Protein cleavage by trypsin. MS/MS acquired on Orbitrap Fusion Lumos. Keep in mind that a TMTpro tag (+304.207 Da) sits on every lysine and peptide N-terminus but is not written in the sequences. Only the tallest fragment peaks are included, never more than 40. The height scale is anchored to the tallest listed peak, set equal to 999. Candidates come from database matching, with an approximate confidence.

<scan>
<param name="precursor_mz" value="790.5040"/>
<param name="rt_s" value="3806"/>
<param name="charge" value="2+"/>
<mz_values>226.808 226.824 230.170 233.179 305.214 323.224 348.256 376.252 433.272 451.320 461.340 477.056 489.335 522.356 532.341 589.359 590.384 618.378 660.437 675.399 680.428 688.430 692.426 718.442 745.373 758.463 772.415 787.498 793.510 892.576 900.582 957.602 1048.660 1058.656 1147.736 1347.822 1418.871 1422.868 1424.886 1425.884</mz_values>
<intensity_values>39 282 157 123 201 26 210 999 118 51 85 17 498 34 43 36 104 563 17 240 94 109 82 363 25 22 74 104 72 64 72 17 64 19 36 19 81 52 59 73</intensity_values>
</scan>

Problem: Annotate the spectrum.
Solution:
305.214 intact tag
433.272 b1
688.430 b4
787.498 b5
680.428 y4
900.582 b6
793.510 y5
892.576 y6
1048.660 y8
451.320 y1
532.341 b2
589.359 b3
1147.736 y9
522.356 y2
1058.656 b8
660.437 a4
957.602 b7

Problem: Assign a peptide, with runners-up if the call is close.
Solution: QVGVVLGTAK
Match probability: 99%
Competing matches: none in contention